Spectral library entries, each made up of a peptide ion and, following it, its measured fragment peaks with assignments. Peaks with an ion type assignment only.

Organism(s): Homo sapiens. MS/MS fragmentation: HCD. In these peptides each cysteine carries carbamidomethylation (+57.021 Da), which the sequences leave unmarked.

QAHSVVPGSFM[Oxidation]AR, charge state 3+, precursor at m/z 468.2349
110.0715 12 Imm-H
120.0809 8 Imm-F
127.0864 6 int. PG-CO
155.0814 16 int. PG
158.0920 2 y1-NH3
175.1190 7 y1
207.0870 5 int. HS-H2O
209.1023 3 int. AH
224.1019 2 int. PGS-H2O
225.0982 8 int. HS
242.1131 5 int. PGS
246.1552 6 y2
253.1290 6 b5-H2O(2+)
262.1344 7 b5(2+)
270.6324 3 y4(2+)
305.1439 1 y5-H2O(2+)
306.1552 4 int. HSV-H2O
311.6665 2 b6(2+)
319.1504 7 b3-H2O
320.1345 6 b3-NH3
324.1656 6 int. HSV
329.1921 6 y3-CH4SO
337.1621 13 b3
359.1870 26 y7-CH4SO(2+)
382.1810 24 y7-H2O(2+)
391.1860 100 y7(2+)
393.1902 11 y3
406.1816 18 b4-H2O
407.1659 12 b4-NH3
423.2370 7 int. HSVV
424.1926 16 b4
476.2617 15 y4-CH4SO
495.2672 12 a5
505.2513 52 b5-H2O
506.2407 21 b5-NH3
523.2617 58 b5
540.2603 15 y4
563.2934 23 y5-CH4SO
594.3365 8 a6
602.3064 6 y11(2+)
604.3190 20 b6-H2O
605.3069 14 b6-NH3
609.2791 2 y5-H2O
620.3143 61 y6-CH4SO
622.3297 48 b6
627.2922 29 y5
666.3032 7 y6-H2O
684.3127 78 y6
717.3666 81 y7-CH4SO
763.3574 13 y7-H2O
776.4084 2 b8
781.3649 70 y7
Confidence: 0.99